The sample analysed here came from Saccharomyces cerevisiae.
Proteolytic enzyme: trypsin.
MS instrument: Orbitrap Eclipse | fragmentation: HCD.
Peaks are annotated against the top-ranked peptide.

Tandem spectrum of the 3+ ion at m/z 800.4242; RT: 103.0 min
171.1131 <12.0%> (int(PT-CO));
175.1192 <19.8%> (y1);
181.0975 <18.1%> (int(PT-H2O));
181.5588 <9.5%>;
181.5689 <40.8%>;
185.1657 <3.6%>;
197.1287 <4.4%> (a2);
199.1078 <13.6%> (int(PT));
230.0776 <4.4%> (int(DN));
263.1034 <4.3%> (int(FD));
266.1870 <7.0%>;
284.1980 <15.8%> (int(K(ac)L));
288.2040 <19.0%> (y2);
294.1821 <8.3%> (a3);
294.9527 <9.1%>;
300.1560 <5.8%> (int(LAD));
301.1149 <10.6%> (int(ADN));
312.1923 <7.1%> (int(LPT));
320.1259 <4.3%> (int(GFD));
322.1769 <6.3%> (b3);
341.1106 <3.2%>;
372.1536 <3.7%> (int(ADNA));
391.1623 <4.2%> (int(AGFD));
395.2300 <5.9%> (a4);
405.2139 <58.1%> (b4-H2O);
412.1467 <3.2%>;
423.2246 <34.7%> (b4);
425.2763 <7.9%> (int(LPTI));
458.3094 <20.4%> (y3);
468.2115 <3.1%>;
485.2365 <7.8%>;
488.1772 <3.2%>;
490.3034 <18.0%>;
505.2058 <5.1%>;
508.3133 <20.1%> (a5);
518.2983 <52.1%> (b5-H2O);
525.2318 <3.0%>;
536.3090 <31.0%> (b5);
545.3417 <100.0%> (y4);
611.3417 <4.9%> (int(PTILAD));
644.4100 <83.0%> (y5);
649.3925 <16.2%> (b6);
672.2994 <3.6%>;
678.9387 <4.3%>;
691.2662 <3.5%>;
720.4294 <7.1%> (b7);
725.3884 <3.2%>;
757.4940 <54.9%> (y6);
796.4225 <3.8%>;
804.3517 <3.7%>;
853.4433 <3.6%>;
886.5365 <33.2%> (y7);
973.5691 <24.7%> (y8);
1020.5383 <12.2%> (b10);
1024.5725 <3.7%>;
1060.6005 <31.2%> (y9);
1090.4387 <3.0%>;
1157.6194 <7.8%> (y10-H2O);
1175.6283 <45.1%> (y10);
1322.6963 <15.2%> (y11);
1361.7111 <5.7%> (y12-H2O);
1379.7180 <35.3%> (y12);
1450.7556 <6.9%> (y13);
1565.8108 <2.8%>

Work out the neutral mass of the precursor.
First m/z − 1.00728, then × 3: 2398.251 Da.

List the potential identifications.
(pyro)-QLPTILADNAGFDSSELVSK(ac)LR
Assignment confidence: secure, 99%
Alternatives: nothing close

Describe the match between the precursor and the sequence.
Theory gives m/z 800.4199; the error is then +5.3 ppm.

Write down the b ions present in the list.
b3, b4, b5, b6, b7 and b10.

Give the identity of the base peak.
The peak at m/z 545.3417 is assigned to y4, which represents the last 4 residues (SKLR), charge 1+.

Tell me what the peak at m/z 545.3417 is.
Ion y4 is the peak at m/z 545.3417: the last 4 residues (SKLR), charge 1+.